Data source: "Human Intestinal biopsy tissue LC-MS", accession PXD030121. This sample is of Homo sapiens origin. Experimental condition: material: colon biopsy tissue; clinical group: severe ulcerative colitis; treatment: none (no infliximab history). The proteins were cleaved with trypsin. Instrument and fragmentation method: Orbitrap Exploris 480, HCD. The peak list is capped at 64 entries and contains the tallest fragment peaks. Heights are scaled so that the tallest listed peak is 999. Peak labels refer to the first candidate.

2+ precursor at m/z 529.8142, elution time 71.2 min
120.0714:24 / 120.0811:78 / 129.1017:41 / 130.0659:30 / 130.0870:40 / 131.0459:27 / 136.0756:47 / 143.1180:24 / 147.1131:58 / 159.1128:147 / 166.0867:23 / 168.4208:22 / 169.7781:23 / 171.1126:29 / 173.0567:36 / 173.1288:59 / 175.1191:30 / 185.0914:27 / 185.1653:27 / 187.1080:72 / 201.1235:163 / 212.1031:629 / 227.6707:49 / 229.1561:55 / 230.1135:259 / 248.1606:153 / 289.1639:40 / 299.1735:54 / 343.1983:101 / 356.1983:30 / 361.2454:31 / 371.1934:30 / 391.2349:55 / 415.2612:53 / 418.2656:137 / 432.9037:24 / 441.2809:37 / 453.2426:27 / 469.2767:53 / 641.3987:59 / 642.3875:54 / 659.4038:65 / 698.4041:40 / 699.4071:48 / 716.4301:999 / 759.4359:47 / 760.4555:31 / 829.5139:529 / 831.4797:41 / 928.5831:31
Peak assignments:
y1: 147.11
y2: 248.16
y3: 361.25
y4: 418.27
y6: 659.40
y7: 716.43
y8: 829.51
y8++: 415.26
y9: 928.58
b1: 131.05
b2: 230.11
b3: 343.20
y1-H2O: 129.10
y1-NH3: 130.09
y6-H2O: 641.40
y6-NH3: 642.39
y7-NH3: 699.41
b2-H2O: 212.10
LG-CO internal: 143.12
LG internal: 171.11
LGQ internal: 299.17
Rank 1: [+43.0058]-SVLGQLGITK (90%)
Modified residues: carbamylation on the N-terminus; Monoisotopic mass: 1057.6132 Da; Mass error: +0.6 ppm; Matched intensity: 71%; Cleavages seen: 8 of 9; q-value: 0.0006; Species: Homo sapiens; Precursor neutral mass: 1057.614 Da